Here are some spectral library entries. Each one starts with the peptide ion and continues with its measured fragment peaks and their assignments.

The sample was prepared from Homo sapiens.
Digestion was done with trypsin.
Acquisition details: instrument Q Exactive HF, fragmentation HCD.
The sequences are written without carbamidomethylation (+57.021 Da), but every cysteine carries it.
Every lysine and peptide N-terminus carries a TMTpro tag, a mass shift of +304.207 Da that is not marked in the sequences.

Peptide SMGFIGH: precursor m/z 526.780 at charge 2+
104.0534/2 <immonium M>
110.0718/72 <immonium H>
120.0812/22 <immonium F>
136.0759/3
156.0770/100 <y1>
159.0919/16
167.0930/10
175.1191/5
178.0616/4
195.0880/19 <y2-H2O>
213.0985/63 <y2>
213.6875/2
213.7003/3
230.1705/9
233.1805/7
276.1669/2
305.2148/12 <cleaved tag>
323.2258/2
326.1820/6 <y3>
347.2371/3
390.3042/3
392.2473/14 <b1>
404.2841/2
407.2077/2
409.2198/3
418.2988/7
420.2413/2
434.2567/5
451.3213/10
495.2915/2 <a2>
505.3325/2
522.3583/4
523.2885/7 <b2>
531.3832/4
534.2839/6
547.3422/3
548.3743/2
580.3093/41 <b3>
602.4197/3
620.3630/4
635.4420/4
653.3604/4
657.4280/2
660.4265/3
681.3542/5
699.3831/34 <a4>
709.4401/3
709.9418/3
711.9515/3
712.4557/4
727.3782/52 <b4>
748.3420/2
764.4693/2
812.4683/7 <a5>
840.4644/9 <b5>
891.4204/2
891.5980/4
892.4196/2
892.5974/7
896.6113/2
897.4839/8 <b6>
897.6069/3
898.5070/5
898.6083/5
Confidence in the match: almost certain

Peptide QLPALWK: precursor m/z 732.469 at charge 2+
110.0718/7
136.0763/4
173.1499/4
230.1707/32
233.1808/13
246.1422/7
247.1455/15
249.1611/5
277.1555/9
282.1816/7 <internal-LPA>
305.2148/23 <cleaved tag>
331.2309/13
332.2347/39
359.2266/10
360.2294/24
388.2884/8
405.2788/15 <a1>
418.2995/6
433.2737/100 <b1>
434.2570/5
434.2841/7
440.2187/4
451.3207/68 <y1>
465.3374/4
494.2962/4
495.2979/8
518.3635/17 <a2>
523.2932/9
546.3580/61 <b2>
548.3738/6
552.3689/33
581.3259/8
608.3829/6
612.4065/6
636.3767/4
637.4008/34 <y2>
643.4128/4 <b3>
665.4532/28
680.3946/7
683.4435/5
714.4484/19 <b4>
750.4858/16 <y3>
762.4515/4
763.4575/6
781.4409/4
784.4880/6
799.5373/4 <a5>
800.4492/4
821.5228/7 <y4>
827.5312/21 <b5>
828.5189/32
852.4794/4
918.5757/61 <y5>
941.6006/11
1013.6141/8 <b6>
1031.6577/12 <y6>
1104.6637/21
1302.7615/9
1303.7733/16
1305.8090/4
1306.7942/9
1307.7990/18
1308.8022/30
1309.7992/32
Confidence in the match: almost certain